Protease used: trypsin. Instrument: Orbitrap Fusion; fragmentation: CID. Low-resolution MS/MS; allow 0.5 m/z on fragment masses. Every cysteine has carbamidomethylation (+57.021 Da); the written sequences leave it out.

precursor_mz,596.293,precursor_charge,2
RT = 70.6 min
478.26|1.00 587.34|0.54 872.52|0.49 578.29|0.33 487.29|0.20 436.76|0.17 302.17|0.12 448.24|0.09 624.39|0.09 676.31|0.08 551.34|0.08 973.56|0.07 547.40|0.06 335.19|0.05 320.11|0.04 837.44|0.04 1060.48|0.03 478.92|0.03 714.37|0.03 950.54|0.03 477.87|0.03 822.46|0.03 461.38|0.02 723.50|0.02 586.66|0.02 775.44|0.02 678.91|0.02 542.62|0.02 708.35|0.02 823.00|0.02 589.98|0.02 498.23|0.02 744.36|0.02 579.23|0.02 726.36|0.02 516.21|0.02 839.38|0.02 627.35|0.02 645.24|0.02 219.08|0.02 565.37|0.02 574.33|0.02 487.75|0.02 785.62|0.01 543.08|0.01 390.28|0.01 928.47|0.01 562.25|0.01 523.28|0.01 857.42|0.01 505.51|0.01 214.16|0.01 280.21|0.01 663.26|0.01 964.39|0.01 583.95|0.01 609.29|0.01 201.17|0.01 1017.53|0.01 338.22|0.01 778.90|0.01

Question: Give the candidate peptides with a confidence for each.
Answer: MSTPVEVLCR - 99%

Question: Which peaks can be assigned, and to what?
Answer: 302.17 b3-H2O; 320.11 b3; 335.19 y2; 436.76 y7²⁺; 448.24 y3; 478.26 y8-H2O²⁺; 487.29 y8²⁺; 547.40 y4; 587.34 precursor-H2O²⁺; 676.31 y5; 775.44 y6; 872.52 y7; 973.56 y8; 1060.48 y9

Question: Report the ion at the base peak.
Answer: It is y8-H2O²⁺ at m/z 478.26: the last 8 residues (TPVEVLCR), charge 2+ after loss of water.

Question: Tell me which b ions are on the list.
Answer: b3.

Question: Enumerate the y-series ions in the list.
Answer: y2, y3, y4, y5, y6, y7, y8 and y9.

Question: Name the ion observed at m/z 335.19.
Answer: What appears at m/z 335.19 is y2, namely the last 2 residues (CR), charge 1+.